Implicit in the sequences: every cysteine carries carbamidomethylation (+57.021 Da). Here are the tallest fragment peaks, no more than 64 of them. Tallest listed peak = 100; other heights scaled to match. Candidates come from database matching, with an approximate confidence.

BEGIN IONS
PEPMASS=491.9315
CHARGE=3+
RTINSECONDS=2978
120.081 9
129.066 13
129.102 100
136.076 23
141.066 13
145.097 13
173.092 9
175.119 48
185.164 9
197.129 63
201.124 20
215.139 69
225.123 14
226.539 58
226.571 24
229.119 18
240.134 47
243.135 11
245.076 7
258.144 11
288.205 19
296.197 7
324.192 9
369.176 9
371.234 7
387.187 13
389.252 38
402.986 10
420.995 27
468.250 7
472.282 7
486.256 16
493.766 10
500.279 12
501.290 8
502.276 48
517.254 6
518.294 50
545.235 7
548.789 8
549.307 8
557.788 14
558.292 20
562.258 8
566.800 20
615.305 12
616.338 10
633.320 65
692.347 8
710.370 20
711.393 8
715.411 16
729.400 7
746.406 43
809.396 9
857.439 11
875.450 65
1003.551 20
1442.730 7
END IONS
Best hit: ELVEKELDETLR [99%]
PTMs: none; Molecular formula: C63H108N16O24; Stretches of unproven order: E1-L2
Fragment assignments:
175.119 y1
201.124 int(VE-CO)
215.139 a2
225.123 b2-H2O
229.119 int(VE)
240.134 int(EK-H2O)
243.135 b2
245.076 int(DE)
258.144 int(EK)
288.205 y2
324.192 b3-H2O
369.176 int(EKE-H2O)
387.187 int(EKE)
389.252 y3
486.256 parent-NH3+++
493.766 y8-NH3++
500.279 y4-H2O
502.276 y8++
518.294 y4
557.788 y9-H2O++
558.292 y9-NH3++
566.800 y9++
615.305 y5-H2O
616.338 y10++
633.320 y5
710.370 b6-H2O
746.406 y6
857.439 y7-H2O
875.450 y7
1003.551 y8

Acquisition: The biological material was derived from Fomitopsis pinicola. Proteins were cut into peptides with trypsin. Measured on Orbitrap Exploris 480.